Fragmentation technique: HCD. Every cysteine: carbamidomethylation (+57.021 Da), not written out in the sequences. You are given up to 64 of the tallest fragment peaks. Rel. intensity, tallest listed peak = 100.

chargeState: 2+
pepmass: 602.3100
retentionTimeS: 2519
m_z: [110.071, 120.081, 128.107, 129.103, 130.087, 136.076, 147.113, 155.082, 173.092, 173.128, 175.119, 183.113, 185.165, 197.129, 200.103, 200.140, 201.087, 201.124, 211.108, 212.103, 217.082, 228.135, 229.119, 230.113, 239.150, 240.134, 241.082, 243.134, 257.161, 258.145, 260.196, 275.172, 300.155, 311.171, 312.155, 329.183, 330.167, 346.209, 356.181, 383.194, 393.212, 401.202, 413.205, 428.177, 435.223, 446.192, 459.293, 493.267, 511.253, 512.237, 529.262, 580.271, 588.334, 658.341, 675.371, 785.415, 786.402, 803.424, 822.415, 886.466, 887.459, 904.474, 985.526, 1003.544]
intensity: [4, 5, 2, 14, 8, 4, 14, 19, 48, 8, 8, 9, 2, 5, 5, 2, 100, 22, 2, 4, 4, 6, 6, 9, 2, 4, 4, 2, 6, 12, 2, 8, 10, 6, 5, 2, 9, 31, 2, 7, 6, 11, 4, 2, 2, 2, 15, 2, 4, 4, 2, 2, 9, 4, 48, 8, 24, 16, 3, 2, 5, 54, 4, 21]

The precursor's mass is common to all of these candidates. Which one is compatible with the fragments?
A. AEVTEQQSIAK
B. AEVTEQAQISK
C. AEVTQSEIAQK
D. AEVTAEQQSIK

AEVTQSEIAQK, labeled C. The b and y ion matches total 7 for A, 7 for B, 13 for C and 8 for D.

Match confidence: 90%
Peak labels: [(129.10, "y1-H2O"), (130.09, "y1-NH3"), (147.11, "y1"), (173.09, "a2"), (173.13, "internal VT-CO"), (183.11, "internal VT-H2O"), (200.10, "internal AQ"), (201.09, "b2"), (201.12, "internal VT"), (211.11, "internal EV-H2O"), (212.10, "internal TQ-H2O"), (217.08, "internal SE"), (229.12, "internal EV"), (230.11, "internal TQ"), (243.13, "internal EI"), (257.16, "y2-H2O"), (258.15, "y2-NH3"), (275.17, "y2"), (300.16, "b3"), (312.16, "internal EVT-H2O"), (329.18, "y3-NH3"), (330.17, "internal EVT"), (346.21, "y3"), (383.19, "b4-H2O"), (393.21, "y7-H2O 2+"), (401.20, "b4"), (446.19, "internal TQSE"), (459.29, "y4"), (493.27, "y9-H2O 2+"), (511.25, "b5-H2O"), (512.24, "b5-NH3"), (529.26, "b5"), (588.33, "y5"), (658.34, "y6-NH3"), (675.37, "y6"), (785.42, "y7-H2O"), (786.40, "y7-NH3"), (803.42, "y7"), (886.47, "y8-H2O"), (904.47, "y8"), (985.53, "y9-H2O"), (1003.54, "y9")]